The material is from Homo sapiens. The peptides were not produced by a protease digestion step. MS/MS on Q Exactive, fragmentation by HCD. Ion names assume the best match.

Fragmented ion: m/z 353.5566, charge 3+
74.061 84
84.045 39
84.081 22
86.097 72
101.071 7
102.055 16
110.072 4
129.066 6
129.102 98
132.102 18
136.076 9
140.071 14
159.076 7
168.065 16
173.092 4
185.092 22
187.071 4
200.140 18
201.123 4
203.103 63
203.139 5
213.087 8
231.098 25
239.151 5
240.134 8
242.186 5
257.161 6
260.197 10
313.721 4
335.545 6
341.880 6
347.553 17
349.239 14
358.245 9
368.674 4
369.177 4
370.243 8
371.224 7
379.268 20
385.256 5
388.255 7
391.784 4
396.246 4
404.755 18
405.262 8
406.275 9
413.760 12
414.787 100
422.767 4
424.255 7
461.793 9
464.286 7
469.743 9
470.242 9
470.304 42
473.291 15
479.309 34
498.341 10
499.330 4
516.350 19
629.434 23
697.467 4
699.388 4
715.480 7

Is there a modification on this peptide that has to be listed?
Negative.

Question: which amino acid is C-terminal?
That is leucine or isoleucine (L/I).

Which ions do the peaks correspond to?
ion	m/z
y1	132.102
y2	260.197
y3	388.255
y4	516.350
y5	629.434
y6(2+)	379.268
y7(2+)	414.787
y8(2+)	479.309
b2	231.098
b8(2+)	464.286
y2-H2O	242.186
y3-H2O	370.243
y4-H2O	498.341
y7-NH3(2+)	406.275
y8-H2O(2+)	470.304
b2-H2O	213.087
a1	74.061
a2	203.103
precursor-H2O(3+)	347.553
int AK	200.140
int KQ	257.161
int KQK	385.256
imm E-H2O	84.045
imm K-NH3	84.081
imm L/I	86.097
imm Q	101.071
imm E	102.055

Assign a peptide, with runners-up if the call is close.
TEAKIKQKL - 0.99

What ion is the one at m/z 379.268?
At m/z 379.268: y6(2+), corresponding to the last 6 residues (KIKQKL), charge 2+.